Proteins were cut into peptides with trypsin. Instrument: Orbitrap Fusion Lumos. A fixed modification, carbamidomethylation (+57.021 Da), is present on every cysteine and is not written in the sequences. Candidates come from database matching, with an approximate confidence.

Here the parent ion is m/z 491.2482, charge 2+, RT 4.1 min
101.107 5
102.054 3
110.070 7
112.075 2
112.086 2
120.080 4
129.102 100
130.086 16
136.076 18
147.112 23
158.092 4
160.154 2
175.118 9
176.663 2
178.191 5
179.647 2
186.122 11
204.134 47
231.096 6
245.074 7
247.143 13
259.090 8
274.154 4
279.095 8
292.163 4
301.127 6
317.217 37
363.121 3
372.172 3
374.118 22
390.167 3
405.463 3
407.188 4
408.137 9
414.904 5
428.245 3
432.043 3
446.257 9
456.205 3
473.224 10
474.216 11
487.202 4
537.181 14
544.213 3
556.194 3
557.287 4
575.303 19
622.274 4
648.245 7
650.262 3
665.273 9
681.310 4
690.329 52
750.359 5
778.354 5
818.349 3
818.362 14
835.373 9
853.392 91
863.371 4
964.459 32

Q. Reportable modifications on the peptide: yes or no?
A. Negative.

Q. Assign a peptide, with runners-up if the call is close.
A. KYDEELGK (prob. 99%)

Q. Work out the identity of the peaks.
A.
- 101.107: a1
- 102.054: immonium E
- 129.102: y1-H2O
- 130.086: y1-NH3
- 136.076: immonium Y
- 147.112: y1
- 186.122: y2-H2O
- 204.134: y2
- 231.096: int(EE-CO)
- 245.074: int(DE)
- 259.090: int(EE)
- 274.154: b2-H2O
- 279.095: int(YD)
- 292.163: b2
- 317.217: y3
- 372.172: int(EEL)
- 374.118: int(DEE)
- 390.167: b3-NH3
- 407.188: b3
- 408.137: int(YDE)
- 428.245: y4-H2O
- 446.257: y4
- 487.202: int(DEEL)
- 537.181: int(YDEE)
- 557.287: y5-H2O
- 575.303: y5
- 648.245: b5-NH3
- 665.273: b5
- 690.329: y6
- 750.359: a6
- 778.354: b6
- 818.362: b7-NH3
- 835.373: b7
- 853.392: y7